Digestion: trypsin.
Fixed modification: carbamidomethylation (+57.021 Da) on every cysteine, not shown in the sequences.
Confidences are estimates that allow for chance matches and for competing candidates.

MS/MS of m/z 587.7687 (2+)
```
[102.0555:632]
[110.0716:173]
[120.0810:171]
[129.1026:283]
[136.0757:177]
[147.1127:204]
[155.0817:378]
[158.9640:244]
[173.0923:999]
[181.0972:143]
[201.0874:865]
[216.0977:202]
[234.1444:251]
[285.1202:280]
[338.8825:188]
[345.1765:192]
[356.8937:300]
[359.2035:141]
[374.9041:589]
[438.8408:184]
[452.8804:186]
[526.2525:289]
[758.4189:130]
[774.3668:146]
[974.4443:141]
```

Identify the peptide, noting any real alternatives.
AEAETFYQ[Deamidated]SK - fairly high, 95%

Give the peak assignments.
a2	173.0923
b2	201.0874
imm E	102.0555
y4	526.2525
y1-H2O	129.1026
y2	234.1444
y1	147.1127
y3-H2O	345.1765
imm Y	136.0757
imm F	120.0810
y6	774.3668
y8	974.4443

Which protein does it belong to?
Keratin, type II cytoskeletal 1 (Krt1, Q6IMF3), residues 366 to 375; it is shared, with other genes numbering 1.

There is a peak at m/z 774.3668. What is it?
m/z 774.3668 = y6; the last 6 residues (TFYQSK), charge 1+.